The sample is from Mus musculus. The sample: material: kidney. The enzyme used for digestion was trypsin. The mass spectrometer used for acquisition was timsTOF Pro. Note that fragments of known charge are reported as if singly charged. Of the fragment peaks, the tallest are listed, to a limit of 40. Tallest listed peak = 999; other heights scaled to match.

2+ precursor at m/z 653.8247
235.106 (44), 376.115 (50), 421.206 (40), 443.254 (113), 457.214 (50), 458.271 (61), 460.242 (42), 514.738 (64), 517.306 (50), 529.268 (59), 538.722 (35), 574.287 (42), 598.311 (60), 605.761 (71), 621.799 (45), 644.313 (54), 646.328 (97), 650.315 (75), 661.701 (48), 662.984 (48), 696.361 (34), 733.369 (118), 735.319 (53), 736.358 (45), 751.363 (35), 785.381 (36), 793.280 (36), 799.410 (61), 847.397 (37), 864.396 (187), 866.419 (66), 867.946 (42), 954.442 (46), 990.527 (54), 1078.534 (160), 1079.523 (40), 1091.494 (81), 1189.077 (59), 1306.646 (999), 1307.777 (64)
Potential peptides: {"LDK[+86.0368]MSWEGVR": "90%"}
Modified residues: hydroxyisobutyrylation on K3
Calculated monoisotopic mass: 1305.6387 Da
Error: -3.0 ppm
Backbone bonds with an ion: 5 of 9
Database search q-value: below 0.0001
Order taken from the database: L1-D2, E7-R10
Ion assignments:
235.106 44 ?
376.115 50 ?
421.206 40 ?
443.254 113 b3
457.214 50 ?
458.271 61 ?
460.242 42 y4
514.738 64 ?
517.306 50 ?
529.268 59 ?
538.722 35 ?
574.287 42 b4
598.311 60 ?
605.761 71 ?
621.799 45 ?
644.313 54 ?
646.328 97 y5
650.315 75 ?
661.701 48 ?
662.984 48 ?
696.361 34 ?
733.369 118 y6
735.319 53 ?
736.358 45 ?
751.363 35 ?
785.381 36 ?
793.280 36 ?
799.410 61 ?
847.397 37 b6
864.396 187 y7
866.419 66 ?
867.946 42 ?
954.442 46 ?
990.527 54 ?
1078.534 160 y8
1079.523 40 ?
1091.494 81 ?
1189.077 59 ?
1306.646 999 precursor
1307.777 64 ?